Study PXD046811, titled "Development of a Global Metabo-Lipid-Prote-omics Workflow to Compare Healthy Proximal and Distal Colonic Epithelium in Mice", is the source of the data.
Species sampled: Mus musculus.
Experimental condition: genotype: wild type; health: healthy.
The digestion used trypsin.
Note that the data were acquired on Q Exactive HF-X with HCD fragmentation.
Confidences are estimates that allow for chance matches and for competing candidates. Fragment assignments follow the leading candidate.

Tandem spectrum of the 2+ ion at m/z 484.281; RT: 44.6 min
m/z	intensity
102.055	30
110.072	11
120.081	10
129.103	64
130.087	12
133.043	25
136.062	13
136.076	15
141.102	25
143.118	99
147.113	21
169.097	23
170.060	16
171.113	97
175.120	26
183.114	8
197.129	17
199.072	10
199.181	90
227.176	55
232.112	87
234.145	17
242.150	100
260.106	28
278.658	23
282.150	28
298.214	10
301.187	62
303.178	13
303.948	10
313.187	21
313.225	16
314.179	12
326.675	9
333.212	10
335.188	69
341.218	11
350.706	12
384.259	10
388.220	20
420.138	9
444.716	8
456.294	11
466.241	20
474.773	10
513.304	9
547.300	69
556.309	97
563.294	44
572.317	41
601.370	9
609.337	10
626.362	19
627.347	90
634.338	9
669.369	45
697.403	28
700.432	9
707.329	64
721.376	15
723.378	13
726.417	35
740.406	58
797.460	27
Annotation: 129.103 = y1-H2O, 130.087 = y1-NH3, 143.118 = a2, 147.113 = y1, 171.113 = b2, 242.150 = b3, 278.658 = y6++, 301.187 = y3, 313.225 = a4, 314.179 = y7++, 341.218 = b4, 388.220 = y4, 556.309 = y6, 609.337 = y7-H2O, 627.347 = y7, 726.417 = y8, 797.460 = y9
Match: GLAVAPASPGK, probability 0.99
Mods: none; Explained intensity: 40%; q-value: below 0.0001; Protein's organism: Mus musculus; Order not fixed by the main ion series: G1-L2, P6-A7, P9-G10
Likely co-fragmented peptide: DGKLVSESSDVVSK [z=3] - 234.145 = y2, 333.212 = y3, 513.304 = b5, 634.338 = y6, 721.376 = y7